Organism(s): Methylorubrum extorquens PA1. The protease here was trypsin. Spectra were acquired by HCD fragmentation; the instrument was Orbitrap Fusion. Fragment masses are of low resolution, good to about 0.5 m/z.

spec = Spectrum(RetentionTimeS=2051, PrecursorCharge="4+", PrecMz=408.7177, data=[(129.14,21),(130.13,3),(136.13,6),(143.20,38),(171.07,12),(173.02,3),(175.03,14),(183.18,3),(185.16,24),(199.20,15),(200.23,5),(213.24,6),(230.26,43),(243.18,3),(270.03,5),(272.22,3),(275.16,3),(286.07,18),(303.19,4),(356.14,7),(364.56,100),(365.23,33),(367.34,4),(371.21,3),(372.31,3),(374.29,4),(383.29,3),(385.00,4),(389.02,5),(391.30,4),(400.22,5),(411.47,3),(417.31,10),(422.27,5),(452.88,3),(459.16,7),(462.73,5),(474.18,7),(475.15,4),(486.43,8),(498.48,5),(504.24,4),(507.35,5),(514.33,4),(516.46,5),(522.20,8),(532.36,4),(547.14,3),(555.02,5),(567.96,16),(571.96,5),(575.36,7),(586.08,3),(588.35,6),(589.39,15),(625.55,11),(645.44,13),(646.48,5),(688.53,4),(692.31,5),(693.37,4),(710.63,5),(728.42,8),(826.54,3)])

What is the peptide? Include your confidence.
LVGIDYKDPGDAGRR
Conf.: confident
Lower-ranked matches: none found

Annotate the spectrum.
175.03,y1
459.16,y4
230.26,y4^2+
728.42,y7
364.56,y7^2+
422.27,y8^2+
567.96,y10^2+
625.55,y11^2+
417.31,y11^3+
213.24,b2
270.03,b3
383.29,b4
185.16,a2
136.13,Imm-Y

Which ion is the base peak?
The peak at m/z 364.56 is y7^2+: the last 7 residues (PGDAGRR), charge 2+.

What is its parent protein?
Periplasmic protein thiol:disulfide oxidoreductase, cytochrome c-type biogenesis (ccmG, A0A2N9ARF2), residues 120 to 134; the same sequence is also encoded elsewhere (other genes: 1).

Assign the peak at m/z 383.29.
It is b4 at m/z 383.29: the first 4 residues (LVGI), charge 1+.

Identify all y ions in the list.
y1, y4, y7, y8, y10 and y11.